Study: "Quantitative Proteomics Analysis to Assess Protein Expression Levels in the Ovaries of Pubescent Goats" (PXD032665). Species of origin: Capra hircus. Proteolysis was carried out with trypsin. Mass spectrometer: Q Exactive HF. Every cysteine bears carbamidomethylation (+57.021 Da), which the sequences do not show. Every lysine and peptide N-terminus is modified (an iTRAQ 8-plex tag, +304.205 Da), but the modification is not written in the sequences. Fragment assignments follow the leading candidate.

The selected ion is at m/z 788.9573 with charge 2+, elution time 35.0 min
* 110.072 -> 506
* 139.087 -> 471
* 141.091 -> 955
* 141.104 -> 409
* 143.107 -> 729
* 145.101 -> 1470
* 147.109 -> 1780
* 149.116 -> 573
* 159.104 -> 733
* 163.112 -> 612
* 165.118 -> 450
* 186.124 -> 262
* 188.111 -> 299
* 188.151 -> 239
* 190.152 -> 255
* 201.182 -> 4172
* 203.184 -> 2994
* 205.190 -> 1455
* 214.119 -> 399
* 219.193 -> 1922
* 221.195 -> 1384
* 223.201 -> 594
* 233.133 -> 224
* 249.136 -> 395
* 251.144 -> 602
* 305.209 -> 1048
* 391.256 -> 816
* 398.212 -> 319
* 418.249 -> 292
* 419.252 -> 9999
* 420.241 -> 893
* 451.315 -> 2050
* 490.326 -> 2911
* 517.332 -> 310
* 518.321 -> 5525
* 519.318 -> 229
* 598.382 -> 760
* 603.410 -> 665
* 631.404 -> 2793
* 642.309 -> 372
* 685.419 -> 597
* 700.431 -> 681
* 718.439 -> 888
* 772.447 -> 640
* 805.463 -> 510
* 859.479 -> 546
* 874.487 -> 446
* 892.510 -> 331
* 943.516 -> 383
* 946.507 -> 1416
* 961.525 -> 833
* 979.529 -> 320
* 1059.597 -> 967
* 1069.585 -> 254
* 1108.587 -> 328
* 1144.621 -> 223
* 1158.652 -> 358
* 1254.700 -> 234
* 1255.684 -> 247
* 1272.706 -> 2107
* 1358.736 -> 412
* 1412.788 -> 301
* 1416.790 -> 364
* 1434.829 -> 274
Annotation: 451.315 y1 +K | 598.382 y2 +F | 685.419 y3 +S | 772.447 y4 +S | 859.479 y5 +S | 946.507 y6 +S | 1059.597 y7 +I | 1158.652 y8 +V | 419.252 b1 +N | 518.321 b2 +V | 631.404 b3 +I | 718.439 b4 +S | 805.463 b5 +S | 892.510 b6 +S | 979.529 b7 +S | 700.431 b4-H2O | 874.487 b6-H2O | 961.525 b7-H2O | 1108.587 b8-H2O | 391.256 a1 | 490.326 a2 | 603.410 a3 | 305.209 tag ion
ID: NVISSSSFK
How sure: 99%
Formula: C56[13C]14H117N17[15N]2O21
Error: -5.2 ppm
Share of listed intensity explained: 53%
Bond coverage: 8 of 8
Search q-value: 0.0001
Precursor neutral mass: 1575.900 Da